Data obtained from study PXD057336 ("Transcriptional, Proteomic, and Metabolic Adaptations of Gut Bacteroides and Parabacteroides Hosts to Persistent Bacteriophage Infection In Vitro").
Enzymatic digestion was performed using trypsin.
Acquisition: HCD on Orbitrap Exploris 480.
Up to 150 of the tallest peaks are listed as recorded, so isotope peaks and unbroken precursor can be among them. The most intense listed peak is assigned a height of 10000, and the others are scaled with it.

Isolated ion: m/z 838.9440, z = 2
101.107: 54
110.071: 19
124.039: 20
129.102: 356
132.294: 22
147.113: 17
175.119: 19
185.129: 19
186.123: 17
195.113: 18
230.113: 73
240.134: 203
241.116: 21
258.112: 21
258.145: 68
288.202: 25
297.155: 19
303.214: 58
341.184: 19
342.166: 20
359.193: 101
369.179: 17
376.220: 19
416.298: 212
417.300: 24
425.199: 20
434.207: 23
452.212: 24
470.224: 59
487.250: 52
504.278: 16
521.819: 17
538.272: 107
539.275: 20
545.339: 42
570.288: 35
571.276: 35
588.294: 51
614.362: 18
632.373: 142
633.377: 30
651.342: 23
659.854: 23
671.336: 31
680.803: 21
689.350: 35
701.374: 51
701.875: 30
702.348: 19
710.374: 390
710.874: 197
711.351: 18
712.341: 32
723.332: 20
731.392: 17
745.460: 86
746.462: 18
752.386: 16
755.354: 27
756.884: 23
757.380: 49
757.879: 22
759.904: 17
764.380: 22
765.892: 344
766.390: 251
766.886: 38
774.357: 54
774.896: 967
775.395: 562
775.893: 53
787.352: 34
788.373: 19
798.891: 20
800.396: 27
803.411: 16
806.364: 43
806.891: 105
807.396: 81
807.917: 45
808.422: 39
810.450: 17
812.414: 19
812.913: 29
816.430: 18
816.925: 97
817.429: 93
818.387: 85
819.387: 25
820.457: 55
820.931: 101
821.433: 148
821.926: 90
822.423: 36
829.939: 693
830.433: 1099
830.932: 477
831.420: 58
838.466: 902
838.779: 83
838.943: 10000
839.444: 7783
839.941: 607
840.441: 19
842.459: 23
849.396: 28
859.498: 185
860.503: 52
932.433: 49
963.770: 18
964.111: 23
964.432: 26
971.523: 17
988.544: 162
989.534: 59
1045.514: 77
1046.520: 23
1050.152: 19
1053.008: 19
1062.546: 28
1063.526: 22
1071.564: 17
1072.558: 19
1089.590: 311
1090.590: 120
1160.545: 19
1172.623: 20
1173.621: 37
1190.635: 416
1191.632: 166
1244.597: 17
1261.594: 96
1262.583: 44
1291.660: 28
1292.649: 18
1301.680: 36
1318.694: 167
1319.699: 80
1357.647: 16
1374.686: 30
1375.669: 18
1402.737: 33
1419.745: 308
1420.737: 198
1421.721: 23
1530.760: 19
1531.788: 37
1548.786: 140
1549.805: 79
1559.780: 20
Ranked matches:
1) KETQTTENLSELRK, secure, 99%
PTMs: none; Precursor error: -0.4 ppm; Cleavages seen: 13 of 13; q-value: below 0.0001; Residues whose order the peaks leave open: none
Peak identities: 101.107 a(1) | 129.102 y(1)-H2O | 147.113 y(1) | 230.113 internal-TQ | 240.134 b(2)-H2O | 241.116 b(2)-NH3 | 258.145 b(2) | 303.214 y(2) | 341.184 b(3)-H2O | 342.166 b(3)-NH3 | 359.193 b(3) | 416.298 y(3) | 417.300 y(3) 13C | 470.224 b(4)-NH3 | 487.250 b(4) | 545.339 y(4) | 570.288 b(5)-H2O | 571.276 b(5)-NH3 | 588.294 b(5) | 614.362 y(5)-H2O | 632.373 y(5) | 633.377 y(5) 13C | 651.342 y(11)-NH3^2 | 659.854 y(11)^2 | 671.336 b(6)-H2O | 689.350 b(6) | 701.374 y(12)-H2O^2 | 701.875 y(12)-H2O^2 13C | 710.374 y(12)^2 | 710.874 y(12)^2 13C | 745.460 y(6) | 746.462 y(6) 13C | 756.884 b(13)-H2O^2 | 757.380 b(13)-NH3^2 | 757.879 b(13)-NH3^2 13C | 765.892 b(13)^2 | 766.390 b(13)^2 13C | 766.886 b(13)^2 13C2 | 774.896 y(13)^2 | 775.395 y(13)^2 13C | 775.893 y(13)^2 13C2 | 818.387 b(7) | 819.387 b(7) 13C | 829.939 p-H2O^2 | 830.433 p-NH3^2 | 830.932 p-NH3^2 13C | 838.943 p^2 | 839.444 p^2 13C | 839.941 p^2 13C2 | 840.441 p^2 13C3 | 859.498 y(7) | 860.503 y(7) 13C | 932.433 b(8) | 971.523 y(8)-NH3 | 988.544 y(8) | 1045.514 b(9) | 1046.520 b(9) 13C | 1072.558 y(9)-NH3 | 1089.590 y(9) | 1090.590 y(9) 13C | 1172.623 y(10)-H2O | 1173.621 y(10)-NH3 | 1190.635 y(10) | 1191.632 y(10) 13C | 1261.594 b(11) | 1301.680 y(11)-NH3 | 1318.694 y(11) | 1319.699 y(11) 13C | 1357.647 b(12)-NH3 | 1374.686 b(12) | 1419.745 y(12) | 1420.737 y(12) 13C | 1530.760 b(13) | 1548.786 y(13)